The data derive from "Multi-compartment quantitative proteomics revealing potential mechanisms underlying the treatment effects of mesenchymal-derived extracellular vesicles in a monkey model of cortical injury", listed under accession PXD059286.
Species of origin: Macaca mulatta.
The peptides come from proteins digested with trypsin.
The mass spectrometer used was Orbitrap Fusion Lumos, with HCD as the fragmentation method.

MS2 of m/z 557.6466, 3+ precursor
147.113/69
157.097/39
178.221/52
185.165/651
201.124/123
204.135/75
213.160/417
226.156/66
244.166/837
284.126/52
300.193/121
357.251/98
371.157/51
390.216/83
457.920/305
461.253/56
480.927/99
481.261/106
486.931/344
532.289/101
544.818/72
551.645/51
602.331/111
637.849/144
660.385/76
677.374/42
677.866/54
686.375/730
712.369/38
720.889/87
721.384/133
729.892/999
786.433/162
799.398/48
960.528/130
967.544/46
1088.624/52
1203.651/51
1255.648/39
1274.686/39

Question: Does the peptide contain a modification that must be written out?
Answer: No, none.

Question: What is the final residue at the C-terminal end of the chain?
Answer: Lysine, written K.

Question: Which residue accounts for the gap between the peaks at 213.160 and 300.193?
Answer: The residue matching the gap of 87.033 is serine (S), residue mass 87.032.

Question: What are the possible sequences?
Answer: VLSPADKSNVKAAWGK
ID confidence: 0.99

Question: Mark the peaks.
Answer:
y1+ 147.11
a2+ 185.17
LS internal 201.12
y2+ 204.14
b2+ 213.16
PAD internal 284.13
b3+ 300.19
SPAD internal 371.16
y3+ 390.22
y13+++ 457.92
y4+ 461.25
y14+++ 486.93
y5+ 532.29
y10++ 544.82
precursor-H2O+++ 551.65
y11++ 602.33
y12++ 637.85
y6+ 660.39
y13-H2O++ 677.37
y13-NH3++ 677.87
y13++ 686.38
y14-H2O++ 720.89
y14-NH3++ 721.38
y14++ 729.89
y15++ 786.43
y9+ 960.53
y10+ 1088.62
y11+ 1203.65
y12+ 1274.69